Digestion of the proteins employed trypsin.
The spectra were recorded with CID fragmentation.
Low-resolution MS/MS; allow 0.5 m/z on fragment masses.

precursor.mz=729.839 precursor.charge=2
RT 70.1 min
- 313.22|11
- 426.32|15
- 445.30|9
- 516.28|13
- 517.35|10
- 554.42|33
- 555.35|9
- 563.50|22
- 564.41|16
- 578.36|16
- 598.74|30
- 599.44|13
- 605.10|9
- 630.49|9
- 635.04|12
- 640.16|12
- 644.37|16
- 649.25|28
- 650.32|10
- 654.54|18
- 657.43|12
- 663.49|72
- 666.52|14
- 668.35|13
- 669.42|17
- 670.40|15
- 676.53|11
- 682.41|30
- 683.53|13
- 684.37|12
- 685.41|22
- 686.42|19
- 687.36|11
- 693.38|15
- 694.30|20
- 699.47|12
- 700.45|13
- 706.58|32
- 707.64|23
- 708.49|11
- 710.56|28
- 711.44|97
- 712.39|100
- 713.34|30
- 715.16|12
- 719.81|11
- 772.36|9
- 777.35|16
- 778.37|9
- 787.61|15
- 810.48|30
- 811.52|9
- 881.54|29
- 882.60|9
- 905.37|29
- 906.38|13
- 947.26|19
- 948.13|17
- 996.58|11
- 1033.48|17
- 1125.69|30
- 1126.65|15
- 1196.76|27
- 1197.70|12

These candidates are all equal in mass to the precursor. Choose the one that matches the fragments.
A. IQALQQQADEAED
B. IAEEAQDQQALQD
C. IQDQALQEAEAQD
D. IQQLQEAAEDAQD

Result: A, IQALQQQADEAED. Matched b and y ion counts: 14 for A, 1 for B, 3 for C and 4 for D.

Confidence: 99%
Fragment matches:
- 578.36: y5
- 649.25: y6
- 777.35: y7
- 905.37: y8
- 1033.48: y9
- 313.22: b3
- 426.32: b4
- 554.42: b5
- 682.41: b6
- 810.48: b7
- 881.54: b8
- 996.58: b9
- 1125.69: b10
- 1196.76: b11
- 555.35: b5 M+1
- 650.32: y6 M+1
- 683.53: b6 M+1
- 778.37: y7 M+1
- 811.52: b7 M+1
- 882.60: b8 M+1
- 906.38: y8 M+1
- 1126.65: b10 M+1
- 1197.70: b11 M+1